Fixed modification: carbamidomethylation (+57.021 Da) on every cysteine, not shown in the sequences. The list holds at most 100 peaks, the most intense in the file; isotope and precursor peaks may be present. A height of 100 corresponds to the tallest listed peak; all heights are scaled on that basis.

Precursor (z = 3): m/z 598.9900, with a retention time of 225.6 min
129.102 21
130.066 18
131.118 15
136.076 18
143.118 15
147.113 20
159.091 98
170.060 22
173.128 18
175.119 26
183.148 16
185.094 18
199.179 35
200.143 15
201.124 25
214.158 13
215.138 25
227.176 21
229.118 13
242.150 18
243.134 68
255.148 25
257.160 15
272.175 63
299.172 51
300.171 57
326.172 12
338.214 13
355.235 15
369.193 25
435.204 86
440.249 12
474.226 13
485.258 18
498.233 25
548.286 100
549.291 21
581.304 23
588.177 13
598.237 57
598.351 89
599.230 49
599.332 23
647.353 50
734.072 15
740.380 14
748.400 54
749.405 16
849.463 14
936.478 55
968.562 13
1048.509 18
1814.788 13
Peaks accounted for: 147.113 = y1 +K; 435.204 = y3 +CQ; 548.286 = y4 +L; 647.353 = y5 +V; 748.400 = y6 +T; 849.463 = y7 +T; 936.478 = y8 +S; 300.171 = b2 +WL; 129.102 = y1-H2O; 257.160 = y2-H2O; 581.304 = b5-NH3; 272.175 = a2; 173.128 = internal TV-CO; 199.179 = internal LL-CO; 201.124 = internal TV; 227.176 = internal LL; 242.150 = internal LQ; 299.172 = internal LQG; 355.235 = internal LLQ; 159.091 = imm W; 549.291 = y4 13C; 749.405 = y6 13C
Assignment: WLLQGIFSTTVLCQK picked at isotope +1, 0.85
Modifications: only the fixed ones | Molecular formula: C83H132N20O22S | Theoretical neutral mass: 1792.9546 Da | Matched intensity: 55% | Backbone bonds with an ion: 8 of 14 | From protein: Large neutral amino acids transporter small subunit 1 (SLC7A5, Q01650) | Position in protein: 484-498 | Precursor neutral mass: 1793.948 Da (M+1 peak)

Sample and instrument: The sample originates from Homo sapiens. Experimental condition: strain: OVISE; material: cultured cells; genotype: ARID1A mutant with tet-inducible wild-type ARID1A; treatment: vehicle (DMSO); time: 96 h; medium: RPMI 1640 with 10% fetal calf serum. The proteins were cleaved with trypsin. MS/MS fragmentation: HCD.